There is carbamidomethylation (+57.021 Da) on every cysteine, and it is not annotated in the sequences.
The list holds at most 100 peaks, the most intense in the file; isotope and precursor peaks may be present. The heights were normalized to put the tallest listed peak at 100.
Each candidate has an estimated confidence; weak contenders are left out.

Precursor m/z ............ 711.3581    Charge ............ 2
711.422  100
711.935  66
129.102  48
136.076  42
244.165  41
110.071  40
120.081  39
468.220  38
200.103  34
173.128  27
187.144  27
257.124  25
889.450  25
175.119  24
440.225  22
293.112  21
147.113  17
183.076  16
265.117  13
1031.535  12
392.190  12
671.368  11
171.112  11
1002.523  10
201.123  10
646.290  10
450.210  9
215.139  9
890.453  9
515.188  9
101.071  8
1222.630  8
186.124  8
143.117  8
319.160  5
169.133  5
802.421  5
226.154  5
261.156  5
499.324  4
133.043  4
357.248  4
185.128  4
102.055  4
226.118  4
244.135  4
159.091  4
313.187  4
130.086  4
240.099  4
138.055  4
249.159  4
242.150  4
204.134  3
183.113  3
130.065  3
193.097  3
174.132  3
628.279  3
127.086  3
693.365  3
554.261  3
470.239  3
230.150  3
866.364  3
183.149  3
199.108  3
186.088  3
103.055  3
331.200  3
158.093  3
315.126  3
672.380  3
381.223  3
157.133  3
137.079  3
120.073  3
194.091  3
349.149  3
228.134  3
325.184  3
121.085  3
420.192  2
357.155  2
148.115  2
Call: AQGYISMGDAALPK, probability 0.99
Calculated monoisotopic mass: 1420.7021 Da | Error: -0.3 ppm | Bond coverage: 10 of 13 | Source protein: Uncharacterized protein (DPMN_121837, A0A9D4GQT9) | Protein positions: 1097-1110 | Protein's organism: Dreissena polymorpha | Specificity: one end was not made by the enzyme | Order not fixed by the main ion series: A1-Q2, G8-D9
Peaks accounted for:
ion	m/z
y1 +K	147.113
y2 +P	244.165
y3 +L	357.248
y5 +AA	499.324
y7 +GD	671.368
y8 +M	802.421
y9 +S	889.450
y10 +I	1002.523
y12 +GY	1222.630
b2 +AQ	200.103
b3 +G	257.124
b4 +Y	420.192
y1-H2O	129.102
y1-NH3	130.086
y2-H2O	226.154
b2-NH3	183.076
b3-NH3	240.099
a4	392.190
int. QGY	349.149
imm Q	101.071
imm Y	136.076
imm Y iso1	137.079
y1 iso1	148.115
y9 iso1	890.453

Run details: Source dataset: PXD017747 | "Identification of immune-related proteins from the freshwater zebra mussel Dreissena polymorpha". Sample species: Dreissena polymorpha. Enzymatic digestion was performed using trypsin. Which instrument? Q Exactive HF.